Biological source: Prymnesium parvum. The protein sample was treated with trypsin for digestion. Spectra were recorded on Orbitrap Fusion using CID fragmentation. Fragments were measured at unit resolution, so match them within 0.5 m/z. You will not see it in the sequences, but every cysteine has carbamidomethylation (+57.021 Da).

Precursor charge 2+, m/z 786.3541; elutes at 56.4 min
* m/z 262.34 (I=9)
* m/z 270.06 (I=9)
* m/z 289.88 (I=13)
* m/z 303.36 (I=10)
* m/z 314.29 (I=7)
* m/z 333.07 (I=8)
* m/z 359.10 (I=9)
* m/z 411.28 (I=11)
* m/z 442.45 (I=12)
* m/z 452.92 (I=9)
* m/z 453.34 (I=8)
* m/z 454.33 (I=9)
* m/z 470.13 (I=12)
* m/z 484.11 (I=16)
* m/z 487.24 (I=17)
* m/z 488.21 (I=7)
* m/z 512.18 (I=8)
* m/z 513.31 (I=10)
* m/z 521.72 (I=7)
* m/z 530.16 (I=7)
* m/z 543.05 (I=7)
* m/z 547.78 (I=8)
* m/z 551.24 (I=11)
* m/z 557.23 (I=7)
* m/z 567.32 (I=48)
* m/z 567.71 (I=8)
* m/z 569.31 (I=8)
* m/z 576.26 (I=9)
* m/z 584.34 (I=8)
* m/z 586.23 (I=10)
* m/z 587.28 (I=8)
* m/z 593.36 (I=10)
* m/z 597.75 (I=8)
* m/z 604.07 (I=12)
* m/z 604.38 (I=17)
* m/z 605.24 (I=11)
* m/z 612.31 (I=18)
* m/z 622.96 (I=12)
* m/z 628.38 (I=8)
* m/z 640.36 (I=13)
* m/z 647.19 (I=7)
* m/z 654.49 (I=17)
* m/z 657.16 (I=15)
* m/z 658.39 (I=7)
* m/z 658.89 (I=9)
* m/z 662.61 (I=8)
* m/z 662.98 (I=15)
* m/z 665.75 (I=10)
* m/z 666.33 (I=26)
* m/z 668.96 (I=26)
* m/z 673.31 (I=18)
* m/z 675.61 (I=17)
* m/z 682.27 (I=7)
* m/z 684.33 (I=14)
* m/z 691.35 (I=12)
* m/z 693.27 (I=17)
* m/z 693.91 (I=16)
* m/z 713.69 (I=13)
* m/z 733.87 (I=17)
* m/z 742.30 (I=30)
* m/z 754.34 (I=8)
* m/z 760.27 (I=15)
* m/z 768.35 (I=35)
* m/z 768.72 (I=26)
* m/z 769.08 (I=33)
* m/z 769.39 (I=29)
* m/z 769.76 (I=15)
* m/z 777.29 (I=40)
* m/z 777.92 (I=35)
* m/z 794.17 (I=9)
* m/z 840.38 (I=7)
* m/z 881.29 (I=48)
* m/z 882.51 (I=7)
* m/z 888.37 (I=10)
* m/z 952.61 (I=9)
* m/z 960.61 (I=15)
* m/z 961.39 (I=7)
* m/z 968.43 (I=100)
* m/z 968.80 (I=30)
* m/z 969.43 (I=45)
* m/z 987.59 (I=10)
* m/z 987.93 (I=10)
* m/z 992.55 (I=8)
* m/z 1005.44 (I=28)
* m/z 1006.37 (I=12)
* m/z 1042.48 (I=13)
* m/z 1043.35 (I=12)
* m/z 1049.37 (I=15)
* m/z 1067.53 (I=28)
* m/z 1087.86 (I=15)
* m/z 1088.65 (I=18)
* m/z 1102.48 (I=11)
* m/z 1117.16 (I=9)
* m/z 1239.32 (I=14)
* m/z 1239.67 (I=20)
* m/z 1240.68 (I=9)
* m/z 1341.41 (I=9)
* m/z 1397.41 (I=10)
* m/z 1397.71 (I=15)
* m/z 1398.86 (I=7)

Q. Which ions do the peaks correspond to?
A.
333.07,b3
453.34,y3
487.24,b5-18
567.32,y4
576.26,a6
586.23,b6-18
604.38,b6
666.33,y5
673.31,b7-18
684.33,y12^2+
691.35,b7
760.27,b8-18
777.29,p-18^2+
881.29,y7
888.37,b9-18
968.43,y8
1005.44,b10
1006.37,b10 iso1
1067.53,y9
1102.48,b11-17
1239.67,y11
1240.68,y11 iso1
1397.71,b13
1398.86,b13 iso1

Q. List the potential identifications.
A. FGQGDVSSQVNYDR (almost certain)

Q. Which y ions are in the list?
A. y3, y4, y5, y7, y8, y9, y11 and y12.